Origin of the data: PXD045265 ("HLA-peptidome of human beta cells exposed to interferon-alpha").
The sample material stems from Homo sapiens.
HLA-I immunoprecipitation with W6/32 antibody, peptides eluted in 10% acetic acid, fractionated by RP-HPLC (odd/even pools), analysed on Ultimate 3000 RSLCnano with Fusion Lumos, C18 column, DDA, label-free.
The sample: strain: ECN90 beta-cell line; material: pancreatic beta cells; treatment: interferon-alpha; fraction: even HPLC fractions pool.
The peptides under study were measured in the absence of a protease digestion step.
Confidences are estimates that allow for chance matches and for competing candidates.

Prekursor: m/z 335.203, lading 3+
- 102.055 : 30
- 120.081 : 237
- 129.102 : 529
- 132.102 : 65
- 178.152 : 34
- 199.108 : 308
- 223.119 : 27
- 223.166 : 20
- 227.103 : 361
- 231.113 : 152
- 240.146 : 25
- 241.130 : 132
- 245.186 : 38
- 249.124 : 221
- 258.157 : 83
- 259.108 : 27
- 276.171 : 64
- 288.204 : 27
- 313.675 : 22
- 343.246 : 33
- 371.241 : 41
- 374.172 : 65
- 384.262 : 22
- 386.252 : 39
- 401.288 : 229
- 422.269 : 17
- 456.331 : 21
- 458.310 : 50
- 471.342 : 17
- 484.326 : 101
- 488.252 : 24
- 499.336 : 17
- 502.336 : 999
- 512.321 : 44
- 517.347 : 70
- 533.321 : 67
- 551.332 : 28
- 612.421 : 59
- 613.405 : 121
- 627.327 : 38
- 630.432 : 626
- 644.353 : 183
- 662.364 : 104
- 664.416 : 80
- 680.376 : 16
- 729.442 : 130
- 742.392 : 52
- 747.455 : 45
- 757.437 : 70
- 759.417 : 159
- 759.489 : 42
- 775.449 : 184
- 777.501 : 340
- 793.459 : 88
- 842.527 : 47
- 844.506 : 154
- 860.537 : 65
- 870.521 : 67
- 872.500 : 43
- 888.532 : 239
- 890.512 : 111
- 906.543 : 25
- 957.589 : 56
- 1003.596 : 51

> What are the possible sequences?
1. PEFKTRII	0.99

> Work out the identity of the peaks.
imm(E) = 102.06; imm(F) = 120.08; y1 = 132.10; a2 = 199.11; b2 = 227.10; int TR-H2O = 240.15; y2 = 245.19; int TR = 258.16; int FK = 276.17; int TRI = 371.24; b3 = 374.17; y3-NH3 = 384.26; int KTR = 386.25; y3 = 401.29; y4-H2O = 484.33; int KTRI = 499.34; y4 = 502.34; int FKTR = 533.32; y5-H2O = 612.42; y5-NH3 = 613.41; y5 = 630.43; b6-NH3 = 742.39; b6 = 759.42; y6-H2O = 759.49; y6 = 777.50; a7 = 844.51; b7 = 872.50; y7-H2O = 888.53; y7 = 906.54; precursor = 1003.60